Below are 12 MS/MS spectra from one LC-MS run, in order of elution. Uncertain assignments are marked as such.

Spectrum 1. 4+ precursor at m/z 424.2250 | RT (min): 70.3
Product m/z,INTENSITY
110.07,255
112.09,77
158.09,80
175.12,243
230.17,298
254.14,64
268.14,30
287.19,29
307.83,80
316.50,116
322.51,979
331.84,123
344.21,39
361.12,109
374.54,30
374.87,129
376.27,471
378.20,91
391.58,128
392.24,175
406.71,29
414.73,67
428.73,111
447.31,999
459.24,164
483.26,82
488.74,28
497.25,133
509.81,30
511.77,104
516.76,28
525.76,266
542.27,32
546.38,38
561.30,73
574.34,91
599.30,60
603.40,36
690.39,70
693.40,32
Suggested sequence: (+229.16)-GGDT(+79.97)GRTHGVAK(+229.16) - 90%; else (+229.16)-GGDTGRT(+79.97)HGVAK(+229.16) - 5%
The fragments leave the site open.
Monoisotopic mass: 1692.8714 Da | Source protein: Kinesin motor domain-containing protein (CHLRE_12g546100v5, A0A2K3D6I6) | Location: 552-563 | Order not shown by the fragments: T4-H8
Labelled peaks (top candidate): 376.27 = y1+ | 447.31 = y2+ | 546.38 = y3+ | 603.40 = y4+ | 287.19 = b1+ | 344.21 = b2+ | 459.24 = b3+ | 542.27 = b4-H3PO4+ | 599.30 = b5-H3PO4+ | 378.20 = b6-H3PO4++ | 428.73 = b7-H3PO4++ | 497.25 = b8-H3PO4++ | 525.76 = b9-H3PO4++ | 110.07 = immonium H | 112.09 = immonium R-NH3 | 230.17 = whole tag

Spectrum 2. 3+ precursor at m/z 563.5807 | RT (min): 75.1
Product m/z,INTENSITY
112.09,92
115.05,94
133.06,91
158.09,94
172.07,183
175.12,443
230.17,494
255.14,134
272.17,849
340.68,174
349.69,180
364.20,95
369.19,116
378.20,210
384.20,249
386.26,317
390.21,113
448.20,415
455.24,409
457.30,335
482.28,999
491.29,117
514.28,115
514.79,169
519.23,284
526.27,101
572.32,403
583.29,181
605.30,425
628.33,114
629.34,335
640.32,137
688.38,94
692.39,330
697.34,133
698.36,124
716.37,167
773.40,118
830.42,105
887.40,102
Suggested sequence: (+229.16)-GVADGSGGGGGAAGS(+79.97)M(+15.99)R - 99%
Monoisotopic mass: 1687.7188 Da | Source protein: Uncharacterized protein (CHLRE_16g683147v5, A0A2K3CW18) | Location: 620-636 | Order not shown by the fragments: G1-V2, G9-M16
Labelled peaks: 175.12 = y1+ | 386.26 = b2+ | 457.30 = b3+ | 572.32 = b4+ | 629.34 = b5+ | 716.37 = b6+ | 773.40 = b7+ | 830.42 = b8+ | 158.09 = y1-NH3+ | 448.20 = y4-H3PO4+ | 519.23 = y5-H3PO4+ | 698.36 = b6-H2O+ | 688.38 = a6+ | 172.07 = int(GGG) | 112.09 = immonium R-NH3 | 230.17 = whole tag

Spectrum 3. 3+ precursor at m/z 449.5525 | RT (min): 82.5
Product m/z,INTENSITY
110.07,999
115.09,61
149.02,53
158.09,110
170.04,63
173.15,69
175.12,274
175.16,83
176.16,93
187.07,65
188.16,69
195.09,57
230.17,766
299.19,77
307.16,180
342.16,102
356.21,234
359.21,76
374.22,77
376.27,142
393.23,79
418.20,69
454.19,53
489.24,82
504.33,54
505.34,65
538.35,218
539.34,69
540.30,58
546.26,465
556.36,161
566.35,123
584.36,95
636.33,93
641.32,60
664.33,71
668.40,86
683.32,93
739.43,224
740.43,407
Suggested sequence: (+229.16)-S(+79.97)GPLHGAGGER - 99%
Monoisotopic mass: 1345.6343 Da | Source protein: Cyclic nucleotide-binding domain-containing protein (CHLRE_12g540050v5, A0A2K3D6Y9) | Location: 1806-1816 | Order not shown by the fragments: S1-G2, P3-L4, G8-E10
Labelled peaks: 175.12 = y1+ | 418.20 = y4+ | 489.24 = y5+ | 546.26 = y6+ | 683.32 = y7+ | 342.16 = y7++ | 454.19 = b2+ | 664.33 = b4+ | 158.09 = y1-NH3+ | 356.21 = b2-H3PO4+ | 566.35 = b4-H3PO4+ | 636.33 = a4+ | 187.07 = int(GE) | 195.09 = int(HG) | 110.07 = immonium H | 230.17 = whole tag

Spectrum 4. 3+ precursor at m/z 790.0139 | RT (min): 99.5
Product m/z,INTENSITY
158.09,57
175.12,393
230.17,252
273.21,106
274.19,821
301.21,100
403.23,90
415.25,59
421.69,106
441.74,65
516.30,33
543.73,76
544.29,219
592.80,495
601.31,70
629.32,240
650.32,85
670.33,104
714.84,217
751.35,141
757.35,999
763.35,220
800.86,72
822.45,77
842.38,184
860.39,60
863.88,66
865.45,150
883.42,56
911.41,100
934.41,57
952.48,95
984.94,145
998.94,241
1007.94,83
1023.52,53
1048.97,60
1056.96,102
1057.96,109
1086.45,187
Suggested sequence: (+229.16)-AGGEGS(+79.97)GDEDSGASPRPEEVR - 99%
Monoisotopic mass: 2367.0179 Da | Source protein: MYND-type domain-containing protein (CHLRE_02g087000v5, A0A2K3E0Z5) | Location: 373-393 | Order not shown by the fragments: G7-D8, S11-S14, P15-R16, P17-E18
Labelled peaks: 175.12 = y1+ | 274.19 = y2+ | 403.23 = y3+ | 629.32 = y5+ | 441.74 = y7++ | 592.80 = y11++ | 650.32 = y12++ | 714.84 = y13++ | 800.86 = y15++ | 301.21 = b1+ | 415.25 = b3+ | 544.29 = b4+ | 601.31 = b5+ | 158.09 = y1-NH3+ | 865.45 = y7-NH3+ | 952.48 = y8-NH3+ | 1023.52 = y9-NH3+ | 863.88 = y17-H3PO4++ | 670.33 = b6-H3PO4+ | 842.38 = b8-H3PO4+ | 1086.45 = b10-H3PO4+ | 934.41 = b18-H3PO4++ | 998.94 = b19-H3PO4++ | 273.21 = a1+ | 516.30 = a4+ | 757.35 = precursor-H3PO4+++ | 230.17 = whole tag

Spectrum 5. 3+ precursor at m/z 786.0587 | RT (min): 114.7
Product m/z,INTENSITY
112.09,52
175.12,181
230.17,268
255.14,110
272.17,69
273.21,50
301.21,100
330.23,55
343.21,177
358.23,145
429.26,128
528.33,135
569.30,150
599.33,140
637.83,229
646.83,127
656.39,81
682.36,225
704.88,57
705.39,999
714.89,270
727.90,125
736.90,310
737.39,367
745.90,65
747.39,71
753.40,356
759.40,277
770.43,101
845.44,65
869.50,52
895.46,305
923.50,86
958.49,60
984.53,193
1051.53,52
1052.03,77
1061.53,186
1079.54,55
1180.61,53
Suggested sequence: (+229.16)-QAVQNVDGRPS(+79.97)PTQPEAPR - 99%
Monoisotopic mass: 2355.1535 Da | Source protein: 1,3-beta-glucan synthase (CHLRE_03g198200v5, A0A2K3DYT3) | Location: 14-32 | Order not shown by the fragments: G8-R9, P10-S11, P12-Q14, P15-E16
Labelled peaks: 175.12 = y1+ | 272.17 = y2+ | 343.21 = y3+ | 569.30 = y5+ | 895.46 = y8+ | 358.23 = b1+ | 429.26 = b2+ | 528.33 = b3+ | 656.39 = b4+ | 770.43 = b5+ | 869.50 = b6+ | 984.53 = b7+ | 599.33 = b9++ | 255.14 = y2-NH3+ | 1061.53 = y10-H3PO4+ | 637.83 = y12-H3PO4++ | 1180.61 = b9-NH3+ | 682.36 = b11-H3PO4++ | 845.44 = b14-H3PO4++ | 958.49 = b16-H3PO4++ | 330.23 = a1+ | 753.40 = precursor-H3PO4+++ | 112.09 = immonium R-NH3 | 230.17 = whole tag

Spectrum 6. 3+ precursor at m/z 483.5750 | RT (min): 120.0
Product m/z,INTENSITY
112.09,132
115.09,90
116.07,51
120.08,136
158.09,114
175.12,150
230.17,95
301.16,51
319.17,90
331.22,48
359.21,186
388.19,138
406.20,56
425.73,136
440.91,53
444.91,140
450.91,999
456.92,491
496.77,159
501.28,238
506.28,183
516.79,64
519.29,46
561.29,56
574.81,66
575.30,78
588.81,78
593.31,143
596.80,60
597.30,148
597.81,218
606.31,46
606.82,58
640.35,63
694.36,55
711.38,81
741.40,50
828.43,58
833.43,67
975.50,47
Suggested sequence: (+229.16)-EFSTRLS(+79.97)SGR - 95%
Monoisotopic mass: 1447.7023 Da | Source protein: Uncharacterized protein (CHLRE_02g145850v5, A8J0X0) | Location: 57-66 | Order not shown by the fragments: L6-S7, S8-G9
Labelled peaks: 175.12 = y1+ | 319.17 = y3+ | 359.21 = b1+ | 506.28 = b2+ | 593.31 = b3+ | 694.36 = b4+ | 425.73 = b5++ | 158.09 = y1-NH3+ | 301.16 = y3-H2O+ | 388.19 = y4-H3PO4+ | 501.28 = y5-H3PO4+ | 496.77 = y9-H3PO4++ | 575.30 = b3-H2O+ | 833.43 = b5-NH3+ | 516.79 = b7-H3PO4++ | 588.81 = b9-H3PO4++ | 331.22 = a1+ | 450.91 = precursor-H3PO4+++ | 112.09 = immonium R-NH3 | 120.08 = immonium F | 230.17 = whole tag

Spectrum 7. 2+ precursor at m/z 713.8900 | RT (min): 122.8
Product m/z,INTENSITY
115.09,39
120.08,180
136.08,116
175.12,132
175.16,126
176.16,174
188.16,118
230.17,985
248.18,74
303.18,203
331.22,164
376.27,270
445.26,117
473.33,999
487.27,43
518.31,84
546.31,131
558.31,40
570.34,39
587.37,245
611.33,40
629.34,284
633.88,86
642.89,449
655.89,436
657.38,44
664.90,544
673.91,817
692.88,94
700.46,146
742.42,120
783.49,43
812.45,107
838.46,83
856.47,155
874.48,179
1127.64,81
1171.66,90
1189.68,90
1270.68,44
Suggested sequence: (+229.16)-TNTT(+79.97)LNPK(+229.16) - 99%
Monoisotopic mass: 1425.7634 Da | Source protein: RIB72 protein (CHLRE_02g091700v5, Q8LKK4) | Location: 334-341 | Order not shown by the fragments: none
Labelled peaks: 376.27 = y1+ | 473.33 = y2+ | 587.37 = y3+ | 700.46 = y4+ | 331.22 = b1+ | 445.26 = b2+ | 546.31 = b3+ | 570.34 = y3-NH3+ | 783.49 = y5-H3PO4+ | 629.34 = b4-H3PO4+ | 742.42 = b5-H3PO4+ | 856.47 = b6-H3PO4+ | 518.31 = a3+ | 664.90 = precursor-H3PO4++ | 230.17 = whole tag

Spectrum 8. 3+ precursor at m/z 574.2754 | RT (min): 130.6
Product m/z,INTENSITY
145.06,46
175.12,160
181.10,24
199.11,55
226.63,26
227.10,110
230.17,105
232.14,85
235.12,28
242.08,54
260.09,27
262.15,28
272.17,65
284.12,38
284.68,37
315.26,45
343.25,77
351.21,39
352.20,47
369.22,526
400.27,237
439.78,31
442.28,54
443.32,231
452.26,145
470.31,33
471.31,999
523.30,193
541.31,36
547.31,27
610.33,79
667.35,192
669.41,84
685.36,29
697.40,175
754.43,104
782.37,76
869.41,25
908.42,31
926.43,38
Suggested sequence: (+229.16)-LGAPEGSDGSAT(+79.97)PPR - 98%
Monoisotopic mass: 1719.8032 Da | Source protein: Uncharacterized protein (CHLRE_01g025400v5, A0A2K3E6E5) | Location: 3203-3217 | Order not shown by the fragments: P4-E5, S7-T12
Labelled peaks: 175.12 = y1+ | 272.17 = y2+ | 369.22 = y3+ | 343.25 = b1+ | 400.27 = b2+ | 471.31 = b3+ | 697.40 = b5+ | 754.43 = b6+ | 351.21 = y3-H2O+ | 352.20 = y3-NH3+ | 452.26 = y4-H3PO4+ | 226.63 = y4-H3PO4++ | 523.30 = y5-H3PO4+ | 262.15 = y5-H3PO4++ | 610.33 = y6-H3PO4+ | 667.35 = y7-H3PO4+ | 782.37 = y8-H3PO4+ | 869.41 = y9-H3PO4+ | 926.43 = y10-H3PO4+ | 315.26 = a1+ | 443.32 = a3+ | 669.41 = a5+ | 145.06 = int(GS) | 199.11 = int(PE-CO) | 227.10 = int(PE) | 242.08 = int(GSD-H2O) | 260.09 = int(GSD) | 284.12 = int(PEG) | 230.17 = whole tag

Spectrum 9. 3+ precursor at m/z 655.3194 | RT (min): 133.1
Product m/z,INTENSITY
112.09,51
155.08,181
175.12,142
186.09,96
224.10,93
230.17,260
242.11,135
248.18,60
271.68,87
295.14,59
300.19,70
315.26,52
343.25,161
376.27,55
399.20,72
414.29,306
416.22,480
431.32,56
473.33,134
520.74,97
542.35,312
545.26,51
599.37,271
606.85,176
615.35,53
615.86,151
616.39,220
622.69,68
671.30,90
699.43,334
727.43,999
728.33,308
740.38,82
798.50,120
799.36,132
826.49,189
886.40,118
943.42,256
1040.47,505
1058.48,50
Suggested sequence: (+229.16)-LAQGQVPGSAGGS(+79.97)EPGSR - 99%
Monoisotopic mass: 1962.9363 Da | Source protein: UspA domain-containing protein (CHLRE_13g565250v5, A0A2K3CZ86) | Location: 194-211 | Order not shown by the fragments: P7-S13, P15-S17
Labelled peaks: 175.12 = y1+ | 416.22 = y4+ | 545.26 = y5+ | 343.25 = b1+ | 414.29 = b2+ | 542.35 = b3+ | 599.37 = b4+ | 727.43 = b5+ | 826.49 = b6+ | 399.20 = y4-NH3+ | 671.30 = y7-H3PO4+ | 728.33 = y8-H3PO4+ | 799.36 = y9-H3PO4+ | 886.40 = y10-H3PO4+ | 943.42 = y11-H3PO4+ | 1040.47 = y12-H3PO4+ | 520.74 = y12-H3PO4++ | 315.26 = a1+ | 699.43 = a5+ | 798.50 = a6+ | 155.08 = int(PG) | 186.09 = int(QG) | 224.10 = int(PGS-H2O) | 242.11 = int(PGS) | 112.09 = immonium R-NH3 | 230.17 = whole tag

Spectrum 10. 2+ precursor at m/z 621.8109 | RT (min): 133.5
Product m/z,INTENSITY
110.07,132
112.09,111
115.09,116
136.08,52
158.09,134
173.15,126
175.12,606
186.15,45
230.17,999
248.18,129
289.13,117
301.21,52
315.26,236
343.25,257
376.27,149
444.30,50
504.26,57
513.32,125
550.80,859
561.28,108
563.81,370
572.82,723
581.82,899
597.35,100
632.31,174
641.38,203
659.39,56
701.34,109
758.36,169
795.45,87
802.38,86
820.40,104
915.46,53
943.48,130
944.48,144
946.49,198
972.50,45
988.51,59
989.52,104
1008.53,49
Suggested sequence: (+229.16)-ITS(+79.97)AGPTMR - 99%
Monoisotopic mass: 1241.6042 Da | Source protein: Uncharacterized protein (CHLRE_03g156700v5, A0A2K3DW27) | Location: 1394-1402 | Order not shown by the fragments: P6-M8
Labelled peaks: 175.12 = y1+ | 504.26 = y4+ | 561.28 = y5+ | 632.31 = y6+ | 343.25 = b1+ | 444.30 = b2+ | 158.09 = y1-NH3+ | 289.13 = y2-NH3+ | 701.34 = y7-H3PO4+ | 802.38 = y8-H3PO4+ | 513.32 = b3-H3PO4+ | 641.38 = b5-H3PO4+ | 315.26 = a1+ | 572.82 = precursor-H3PO4++ | 112.09 = immonium R-NH3 | 230.17 = whole tag

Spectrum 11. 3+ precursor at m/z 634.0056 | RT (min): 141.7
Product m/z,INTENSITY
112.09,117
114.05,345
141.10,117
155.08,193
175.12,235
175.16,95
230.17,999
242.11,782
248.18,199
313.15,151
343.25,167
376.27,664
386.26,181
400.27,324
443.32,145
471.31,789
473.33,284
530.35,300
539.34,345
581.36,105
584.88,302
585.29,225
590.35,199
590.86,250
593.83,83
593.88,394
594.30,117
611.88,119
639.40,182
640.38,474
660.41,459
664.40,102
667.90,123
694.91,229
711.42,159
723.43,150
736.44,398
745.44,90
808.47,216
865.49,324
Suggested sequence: (+42.01)-AQATS(+79.97)PK(+229.16)GPATYK(+229.16) - 98%
Monoisotopic mass: 1898.9909 Da | Source protein: Uncharacterized protein (CHLRE_08g367550v5, A0A2K3DGZ5) | Location: 2-14 | Order not shown by the fragments: T4-S5
Labelled peaks: 376.27 = y1+ | 539.34 = y2+ | 640.38 = y3+ | 711.42 = y4+ | 808.47 = y5+ | 865.49 = y6+ | 611.88 = y7++ | 660.41 = y8++ | 114.05 = b1+ | 242.11 = b2+ | 313.15 = b3+ | 694.91 = y9-H3PO4++ | 745.44 = y10-H3PO4++ | 230.17 = whole tag

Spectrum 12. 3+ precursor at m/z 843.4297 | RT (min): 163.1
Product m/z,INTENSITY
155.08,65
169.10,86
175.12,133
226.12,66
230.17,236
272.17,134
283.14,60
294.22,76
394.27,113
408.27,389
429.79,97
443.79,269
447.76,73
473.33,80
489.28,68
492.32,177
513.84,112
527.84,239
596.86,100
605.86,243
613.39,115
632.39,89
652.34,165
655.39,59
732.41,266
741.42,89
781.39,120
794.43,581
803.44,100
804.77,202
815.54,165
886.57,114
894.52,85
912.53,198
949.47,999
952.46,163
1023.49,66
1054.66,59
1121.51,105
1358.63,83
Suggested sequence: (+229.16)-K(+229.16)VEAPASS(+79.97)VGDPAEYGTGVR - 60%; else (+229.16)-K(+229.16)VEAPAS(+79.97)SVGDPAEYGTGVR - 40%
The fragments leave the site open.
Source protein: Uncharacterized protein (CHLRE_09g389150v5, A0A2K3DDM6) | Location: 665-684
Labelled peaks (top candidate): 175.12 = y1+ | 489.28 = y5+ | 652.34 = y6+ | 781.39 = y7+ | 949.47 = y9+ | 1121.51 = y11+ | 294.22 = b1++ | 815.54 = b3+ | 408.27 = b3++ | 886.57 = b4+ | 443.79 = b4++ | 492.32 = b5++ | 1054.66 = b6+ | 527.84 = b6++ | 605.86 = b8-H3PO4++ | 655.39 = b9-H3PO4++ | 741.42 = b11-H3PO4++ | 169.10 = int(AP) | 230.17 = whole tag

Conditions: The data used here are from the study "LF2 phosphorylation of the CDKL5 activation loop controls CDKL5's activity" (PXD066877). Source species: Chlamydomonas reinhardtii. Experimental condition: method: TMT 6-plex, Q Exactive Plus. Digest: trypsin. Precursor fragmentation: HCD.